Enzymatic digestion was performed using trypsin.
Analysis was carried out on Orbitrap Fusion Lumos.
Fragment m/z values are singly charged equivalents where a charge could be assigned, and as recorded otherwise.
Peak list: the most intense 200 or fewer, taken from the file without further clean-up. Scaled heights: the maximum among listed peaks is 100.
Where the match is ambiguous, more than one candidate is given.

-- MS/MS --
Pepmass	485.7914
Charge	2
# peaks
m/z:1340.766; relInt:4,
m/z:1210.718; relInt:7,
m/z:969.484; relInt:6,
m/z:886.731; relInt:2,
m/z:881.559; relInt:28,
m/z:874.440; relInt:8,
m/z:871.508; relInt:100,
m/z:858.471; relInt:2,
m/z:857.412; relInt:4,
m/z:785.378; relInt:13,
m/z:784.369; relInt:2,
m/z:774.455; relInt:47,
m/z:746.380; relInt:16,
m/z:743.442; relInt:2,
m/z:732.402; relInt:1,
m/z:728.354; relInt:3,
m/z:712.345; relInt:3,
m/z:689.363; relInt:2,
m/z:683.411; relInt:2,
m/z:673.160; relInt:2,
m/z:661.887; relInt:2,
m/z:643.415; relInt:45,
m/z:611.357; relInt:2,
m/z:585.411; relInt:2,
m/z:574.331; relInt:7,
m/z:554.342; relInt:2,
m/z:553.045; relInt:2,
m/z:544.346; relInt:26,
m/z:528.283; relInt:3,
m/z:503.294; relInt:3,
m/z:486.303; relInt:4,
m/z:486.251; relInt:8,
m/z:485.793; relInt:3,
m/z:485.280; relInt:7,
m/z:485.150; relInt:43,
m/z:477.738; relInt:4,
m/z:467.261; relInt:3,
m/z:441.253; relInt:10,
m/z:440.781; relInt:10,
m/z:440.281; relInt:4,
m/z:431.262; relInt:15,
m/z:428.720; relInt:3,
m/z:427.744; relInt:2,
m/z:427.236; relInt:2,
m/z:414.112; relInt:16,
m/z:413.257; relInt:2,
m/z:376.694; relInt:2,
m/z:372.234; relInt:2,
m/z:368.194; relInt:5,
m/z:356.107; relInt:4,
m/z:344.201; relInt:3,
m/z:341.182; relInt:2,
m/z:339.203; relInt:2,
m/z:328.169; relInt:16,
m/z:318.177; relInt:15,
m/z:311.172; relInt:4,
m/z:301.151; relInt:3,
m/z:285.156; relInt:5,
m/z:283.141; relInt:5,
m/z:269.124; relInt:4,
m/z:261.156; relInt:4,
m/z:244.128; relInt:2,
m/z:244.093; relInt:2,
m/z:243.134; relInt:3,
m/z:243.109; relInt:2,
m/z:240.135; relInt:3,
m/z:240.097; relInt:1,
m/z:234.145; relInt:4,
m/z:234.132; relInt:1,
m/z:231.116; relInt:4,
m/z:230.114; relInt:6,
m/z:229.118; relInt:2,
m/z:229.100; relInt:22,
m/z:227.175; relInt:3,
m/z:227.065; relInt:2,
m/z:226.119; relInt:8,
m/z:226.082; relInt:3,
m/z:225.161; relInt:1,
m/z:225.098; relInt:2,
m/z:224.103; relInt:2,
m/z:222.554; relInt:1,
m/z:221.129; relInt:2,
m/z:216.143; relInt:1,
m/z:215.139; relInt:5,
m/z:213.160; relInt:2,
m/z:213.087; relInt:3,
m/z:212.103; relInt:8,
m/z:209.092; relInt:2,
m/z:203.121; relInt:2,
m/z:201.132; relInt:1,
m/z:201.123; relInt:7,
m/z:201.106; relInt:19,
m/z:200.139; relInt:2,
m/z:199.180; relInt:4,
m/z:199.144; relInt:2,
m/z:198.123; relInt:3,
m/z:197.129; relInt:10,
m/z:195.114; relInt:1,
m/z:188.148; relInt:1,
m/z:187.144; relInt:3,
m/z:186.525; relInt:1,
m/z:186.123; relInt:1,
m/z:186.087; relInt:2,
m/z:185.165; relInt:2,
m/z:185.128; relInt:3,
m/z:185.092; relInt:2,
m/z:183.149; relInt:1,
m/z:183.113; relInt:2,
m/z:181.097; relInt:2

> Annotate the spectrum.
y2 +NK 261.156 | y3 +G 318.177 | y4 +I 431.262 | y5 +L 544.346 | y6 +V 643.415 | y7 +M 774.455 | y8 +P 871.508 | b2 +VP 197.129 | b3 +M 328.169 | b4 +V 427.236 | y2-17 244.128 | y3-17 301.151 | y4-18 413.257 | y8-17^2 427.744 | precursor^2 485.793 | int(VL-28) 185.165 | int(LI-28) 199.180 | int(PM-28) 201.106 | int(MV-28) 203.121 | int(VL) 213.160 | int(LI) 227.175 | int(PM) 229.100 | int(MV) 231.116 | int(IGN) 285.156 | int(MVL) 344.201 | int(PMVL) 441.253 | int(PMVLI) 554.342 | int(PMVLIG) 611.357

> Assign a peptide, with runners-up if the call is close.
VPMVLIGNK
Assignment confidence: confident

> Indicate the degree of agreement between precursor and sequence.
The computed m/z is 485.7913; the error is therefore +0.1 ppm.